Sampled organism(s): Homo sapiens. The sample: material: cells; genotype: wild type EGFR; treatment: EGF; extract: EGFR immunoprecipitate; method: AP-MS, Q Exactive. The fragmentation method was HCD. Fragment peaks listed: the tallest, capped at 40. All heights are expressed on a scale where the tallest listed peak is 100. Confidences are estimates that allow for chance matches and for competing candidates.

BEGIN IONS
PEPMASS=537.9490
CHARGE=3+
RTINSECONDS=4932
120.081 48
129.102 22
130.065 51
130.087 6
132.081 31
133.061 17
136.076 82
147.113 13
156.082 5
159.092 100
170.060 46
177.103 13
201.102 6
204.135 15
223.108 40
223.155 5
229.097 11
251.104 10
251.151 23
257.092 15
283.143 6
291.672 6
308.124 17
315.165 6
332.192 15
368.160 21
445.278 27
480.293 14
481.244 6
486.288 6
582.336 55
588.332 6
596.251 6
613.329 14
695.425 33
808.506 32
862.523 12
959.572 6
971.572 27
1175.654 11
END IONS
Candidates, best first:
1. WSYGFYLIHLQGK	99%
Calculated monoisotopic mass: 1610.8245 Da | Bond coverage: 9 of 12 | Taxon: Homo sapiens | Order not fixed by the main ion series: W1-Y3, G4-F5
Ions assigned: 147.11 [y1] | 204.14 [y2] | 332.19 [y3] | 445.28 [y4] | 582.34 [y5] | 291.67 [y5++] | 695.43 [y6] | 808.51 [y7] | 971.57 [y8] | 486.29 [y8++] | 1175.65 [y10] | 588.33 [y10++] | 129.10 [y1-H2O] | 130.09 [y1-NH3] | 315.17 [y3-NH3] | 223.11 [int. SY-CO] | 223.16 [int. IH-CO] | 251.10 [int. SY] | 251.15 [int. IH] | 308.12 [int. SYG] | 368.16 [int. YGF] | 481.24 [int. GFYL] | 120.08 [immonium F] | 136.08 [immonium Y] | 159.09 [immonium W]